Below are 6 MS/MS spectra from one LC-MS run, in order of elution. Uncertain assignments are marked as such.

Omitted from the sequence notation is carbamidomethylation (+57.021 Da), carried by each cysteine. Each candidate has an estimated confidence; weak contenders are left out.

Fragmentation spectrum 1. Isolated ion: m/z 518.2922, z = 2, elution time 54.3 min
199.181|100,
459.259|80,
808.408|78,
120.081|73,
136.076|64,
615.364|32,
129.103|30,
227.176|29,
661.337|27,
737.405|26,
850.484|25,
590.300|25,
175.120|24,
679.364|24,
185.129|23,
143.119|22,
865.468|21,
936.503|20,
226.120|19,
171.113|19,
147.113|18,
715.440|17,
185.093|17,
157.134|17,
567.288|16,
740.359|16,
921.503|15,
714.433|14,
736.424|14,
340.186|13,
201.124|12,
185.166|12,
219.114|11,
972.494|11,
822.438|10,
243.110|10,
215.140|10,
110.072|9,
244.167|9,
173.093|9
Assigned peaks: 147.113: y1+ +K; 459.259: y4+ +PQS; 590.300: y5+ +M; 661.337: y6+ +A; 808.408: y7+ +F; 227.176: b2+ +LI; 129.103: y1-H2O+; 199.181: a2+; 219.114: int. FA; 226.120: int. PQ; 120.081: imm. F
Assignment: LIFAMPQSK selected as M+1 [99%]

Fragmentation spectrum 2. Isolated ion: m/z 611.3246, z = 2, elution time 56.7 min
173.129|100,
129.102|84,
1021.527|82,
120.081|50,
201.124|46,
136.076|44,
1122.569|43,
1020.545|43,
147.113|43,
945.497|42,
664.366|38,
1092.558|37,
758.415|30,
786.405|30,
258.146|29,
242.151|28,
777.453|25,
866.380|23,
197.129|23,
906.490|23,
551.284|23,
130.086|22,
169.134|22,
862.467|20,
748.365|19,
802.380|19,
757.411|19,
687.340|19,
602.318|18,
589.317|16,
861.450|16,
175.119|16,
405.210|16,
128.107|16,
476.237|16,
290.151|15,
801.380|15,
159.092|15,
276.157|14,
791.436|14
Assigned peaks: 147.113: y1+ +K; 551.284: y4+ +EQF; 664.366: y5+ +L; 777.453: y6+ +L; 906.490: y7+ +E; 1021.527: y8+ +N[+0.9840]; 1122.569: y9+ +T; 201.124: b2+ +VT; 129.102: y1-H2O+; 130.086: y1-NH3+; 405.210: y3-NH3+; 173.129: a2+; 602.318: precursor-H2O++; 120.081: imm. F
Assignment: VTN[+0.9840]ELLEQFK [99%]

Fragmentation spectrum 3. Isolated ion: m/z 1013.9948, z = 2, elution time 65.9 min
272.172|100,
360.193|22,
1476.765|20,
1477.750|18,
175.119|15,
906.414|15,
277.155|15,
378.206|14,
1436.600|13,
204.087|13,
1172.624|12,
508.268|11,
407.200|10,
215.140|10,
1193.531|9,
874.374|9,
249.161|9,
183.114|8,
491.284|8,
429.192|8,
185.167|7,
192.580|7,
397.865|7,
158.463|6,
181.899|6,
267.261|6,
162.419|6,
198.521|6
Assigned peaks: 175.119: y1+ +R; 272.172: y2+ +P; 874.374: y7+; 1193.531: y10+ +GYV; 1436.600: y12+ +DQ; 906.414: y15++ +YLV; 215.140: b2+ +LT; 378.206: b3+ +Y; 491.284: b4+ +L; 360.193: b3-H2O+; 249.161: int. YL-CO; 277.155: int. YL
Assignment: LTYLVDQGYVEGWDDPR selected as M+1 [99%]

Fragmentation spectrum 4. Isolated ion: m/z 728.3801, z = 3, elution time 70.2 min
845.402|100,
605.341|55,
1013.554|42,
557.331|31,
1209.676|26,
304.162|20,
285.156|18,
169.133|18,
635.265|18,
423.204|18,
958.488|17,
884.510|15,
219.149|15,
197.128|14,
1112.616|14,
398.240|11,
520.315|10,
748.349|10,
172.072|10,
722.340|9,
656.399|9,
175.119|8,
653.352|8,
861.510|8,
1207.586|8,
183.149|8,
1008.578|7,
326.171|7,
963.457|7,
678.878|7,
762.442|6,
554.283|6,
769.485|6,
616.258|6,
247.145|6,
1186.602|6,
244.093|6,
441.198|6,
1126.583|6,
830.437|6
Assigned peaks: 175.119: y1+ +R; 963.457: y8+; 1207.586: y10+ +PF; 398.240: b7-NH3++
Assignment: LNEKTILYPFQDEYGVPR selected as M+1 [25%]; LN[+0.9840]EKTILYPFQDEYGVPR [15%]

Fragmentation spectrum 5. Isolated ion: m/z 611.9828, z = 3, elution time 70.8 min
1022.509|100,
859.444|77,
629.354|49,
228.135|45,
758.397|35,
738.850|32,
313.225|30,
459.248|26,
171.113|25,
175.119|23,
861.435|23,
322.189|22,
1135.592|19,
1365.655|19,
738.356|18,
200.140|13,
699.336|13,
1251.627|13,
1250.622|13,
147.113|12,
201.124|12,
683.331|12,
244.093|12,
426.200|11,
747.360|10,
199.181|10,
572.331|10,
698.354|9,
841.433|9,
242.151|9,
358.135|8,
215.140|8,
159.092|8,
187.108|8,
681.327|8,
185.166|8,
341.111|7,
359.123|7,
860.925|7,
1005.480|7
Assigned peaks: 175.119: y1+ +R; 322.189: y2+ +F; 459.248: y3+ +H; 572.331: y4+ +L; 629.354: y5+ +G; 758.397: y6+ +E; 859.444: y7+ +T; 1022.509: y8+ +Y; 1135.592: y9+ +I; 1250.622: y10+ +N[+0.9840]; 1365.655: y11+ +D; 683.331: y11++; 747.360: y12++ +Q; 860.925: y15++ +GGI; 171.113: b2+ +IG; 228.135: b3+ +G; 699.336: b7+; 841.433: y7-H2O+; 1005.480: y8-NH3+; 738.356: y12-H2O++; 738.850: y12-NH3++; 681.327: b7-H2O+; 200.140: a3+; 242.151: int. IQ; 244.093: int. QD; 359.123: int. QDN[+0.9840]; 1251.627: y10+ iso1
Assignment: IGGIQDN[+0.9840]IYTEGLHFR [98%]

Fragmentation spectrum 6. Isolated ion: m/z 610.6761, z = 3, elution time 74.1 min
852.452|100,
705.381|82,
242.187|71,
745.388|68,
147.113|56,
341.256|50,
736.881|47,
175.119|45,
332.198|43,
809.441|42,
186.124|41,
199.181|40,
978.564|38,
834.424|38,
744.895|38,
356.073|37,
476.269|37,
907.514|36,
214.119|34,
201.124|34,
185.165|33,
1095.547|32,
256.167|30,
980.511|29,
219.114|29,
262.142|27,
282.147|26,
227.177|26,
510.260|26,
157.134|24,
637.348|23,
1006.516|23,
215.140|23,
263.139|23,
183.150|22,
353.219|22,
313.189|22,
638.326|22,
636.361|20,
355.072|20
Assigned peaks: 147.113: y1+ +K; 262.142: y2+ +D; 476.269: y4+ +TL; 705.381: y6+ +TQ; 852.452: y7+ +F; 980.511: y8+ +Q; 1095.547: y9+ +N[+0.9840]; 745.388: y13++; 242.187: b2+ +LK; 341.256: b3+ +V; 978.564: b9+; 834.424: y7-H2O+; 736.881: y13-NH3++; 201.124: int. SI; 215.140: int. TL; 282.147: int. PPS; 510.260: int. PPSIN[+0.9840]
Assignment: LKVPPSIN[+0.9840]QFTQTLDK [95%]

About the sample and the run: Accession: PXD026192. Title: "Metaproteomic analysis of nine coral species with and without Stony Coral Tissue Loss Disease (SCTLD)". Sample conditions: organism: Diploria labyrinthiformis; material: coral nubbin (tissue with skeleton). Peptides were produced with trypsin as the protease. Which instrument? Orbitrap Fusion Lumos.